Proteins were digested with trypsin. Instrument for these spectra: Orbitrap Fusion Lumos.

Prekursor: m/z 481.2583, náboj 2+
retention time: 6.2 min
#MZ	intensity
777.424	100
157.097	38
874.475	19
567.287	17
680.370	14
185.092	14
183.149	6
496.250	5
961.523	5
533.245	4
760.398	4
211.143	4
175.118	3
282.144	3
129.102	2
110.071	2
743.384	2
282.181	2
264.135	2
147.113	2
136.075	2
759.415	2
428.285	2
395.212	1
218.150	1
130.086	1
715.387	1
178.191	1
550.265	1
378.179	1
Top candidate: SPPLATGYR - moderate; or SPPLASSFR - very low
More than one peptide fits the precursor and some of the fragments.
Measured neutral mass: 960.502 Da
Peak identities, assuming the first: y1 175.118 | y4 496.250 | y5 567.287 | y6 680.370 | y7 777.424 | y8 874.475 | b2 185.092 | b3 282.144 | y3-NH3 378.179 | y5-NH3 550.265 | y7-H2O 759.415 | y7-NH3 760.398 | b3-H2O 264.135 | a2 157.097 | int. PL-CO 183.149 | int. PL 211.143 | int. PLA 282.181 | immonium Y 136.075